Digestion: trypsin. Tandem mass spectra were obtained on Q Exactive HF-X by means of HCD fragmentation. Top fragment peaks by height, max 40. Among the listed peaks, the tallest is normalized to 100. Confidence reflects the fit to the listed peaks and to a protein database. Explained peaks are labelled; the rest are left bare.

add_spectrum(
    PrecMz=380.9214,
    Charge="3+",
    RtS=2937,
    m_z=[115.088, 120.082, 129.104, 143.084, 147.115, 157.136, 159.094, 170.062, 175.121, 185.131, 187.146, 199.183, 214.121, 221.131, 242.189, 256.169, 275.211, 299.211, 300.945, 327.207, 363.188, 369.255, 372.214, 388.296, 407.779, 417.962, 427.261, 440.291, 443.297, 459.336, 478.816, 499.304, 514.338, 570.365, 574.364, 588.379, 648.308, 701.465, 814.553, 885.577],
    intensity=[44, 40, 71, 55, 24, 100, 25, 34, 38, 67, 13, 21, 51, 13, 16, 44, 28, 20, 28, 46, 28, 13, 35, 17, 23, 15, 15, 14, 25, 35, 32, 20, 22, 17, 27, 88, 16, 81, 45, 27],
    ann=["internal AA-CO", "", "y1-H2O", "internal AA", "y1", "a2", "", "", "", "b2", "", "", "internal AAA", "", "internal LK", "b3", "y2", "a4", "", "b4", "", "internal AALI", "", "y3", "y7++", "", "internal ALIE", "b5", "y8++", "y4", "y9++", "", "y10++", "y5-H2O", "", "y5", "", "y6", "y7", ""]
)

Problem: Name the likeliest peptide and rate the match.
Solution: {"LAAALIEALKK": "99%"}

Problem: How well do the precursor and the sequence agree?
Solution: Theoretical m/z 380.9165; mass error +12.8 ppm.

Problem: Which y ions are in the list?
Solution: y1, y2, y3, y4, y5, y6, y7, y8, y9 and y10.

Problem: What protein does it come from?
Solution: DNA polymerase IV (dinB, A0AB35FYM0, Leuconostoc gelidum), residues 275 to 285 (other genes whose proteins hold it: 1).

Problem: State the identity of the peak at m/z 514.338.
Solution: The peak at m/z 514.338 is y10++: the last 10 residues (AAALIEALKK), charge 2+.